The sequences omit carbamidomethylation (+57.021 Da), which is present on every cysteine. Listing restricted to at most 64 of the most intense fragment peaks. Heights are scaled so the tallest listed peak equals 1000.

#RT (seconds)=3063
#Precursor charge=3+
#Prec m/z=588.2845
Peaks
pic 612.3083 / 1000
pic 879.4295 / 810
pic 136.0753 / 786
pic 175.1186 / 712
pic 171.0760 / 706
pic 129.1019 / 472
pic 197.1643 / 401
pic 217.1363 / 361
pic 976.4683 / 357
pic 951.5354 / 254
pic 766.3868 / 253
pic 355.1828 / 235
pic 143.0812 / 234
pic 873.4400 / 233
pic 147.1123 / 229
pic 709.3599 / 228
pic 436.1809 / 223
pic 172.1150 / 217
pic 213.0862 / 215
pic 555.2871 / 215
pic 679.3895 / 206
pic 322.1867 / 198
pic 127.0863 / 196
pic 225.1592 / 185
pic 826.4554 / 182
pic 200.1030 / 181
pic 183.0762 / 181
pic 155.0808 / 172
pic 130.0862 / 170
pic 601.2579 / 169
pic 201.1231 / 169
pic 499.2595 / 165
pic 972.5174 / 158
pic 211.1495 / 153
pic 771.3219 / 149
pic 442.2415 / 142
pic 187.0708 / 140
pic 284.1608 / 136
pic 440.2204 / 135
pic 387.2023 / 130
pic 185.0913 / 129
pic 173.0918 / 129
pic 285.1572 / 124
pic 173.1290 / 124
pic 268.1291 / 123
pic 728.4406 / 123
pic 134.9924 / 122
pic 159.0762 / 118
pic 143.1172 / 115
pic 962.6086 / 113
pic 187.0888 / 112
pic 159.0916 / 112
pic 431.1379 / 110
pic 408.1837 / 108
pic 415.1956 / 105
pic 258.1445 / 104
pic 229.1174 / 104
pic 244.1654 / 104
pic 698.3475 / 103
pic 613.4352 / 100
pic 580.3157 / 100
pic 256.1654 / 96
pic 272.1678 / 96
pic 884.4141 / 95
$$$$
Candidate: EGPP(ox)GFP(ox)GLP(ox)GPP(ox)GPP(ox)GR
ID confidence: more likely than not
Precursor neutral mass: 1761.832 Da
Labelled peaks: 159.0762 is a2; 175.1186 is y1; 187.0708 is b2; 268.1291 is internal GPP(ox); 284.1608 is internal P(ox)GL; 355.1828 is y7++; 415.1956 is internal PP(ox)GF; 436.1809 is b5-H2O; 440.2204 is y9++; 442.2415 is y4; 499.2595 is y5; 601.2579 is b6; 612.3083 is y6; 709.3599 is y7; 766.3868 is y8; 771.3219 is b8; 879.4295 is y9; 884.4141 is b9

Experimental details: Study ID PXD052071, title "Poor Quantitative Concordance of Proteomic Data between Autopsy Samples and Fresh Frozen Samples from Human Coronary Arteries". The sample was taken from Homo sapiens. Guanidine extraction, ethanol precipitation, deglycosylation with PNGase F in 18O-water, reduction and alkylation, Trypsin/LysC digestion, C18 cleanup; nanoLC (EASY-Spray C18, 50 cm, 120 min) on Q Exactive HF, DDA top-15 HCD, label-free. Sample conditions: material: left anterior descending coronary artery, distal segment. Enzymatic digestion was performed using trypsin. Precursors were fragmented using HCD; instrument: Q Exactive HF.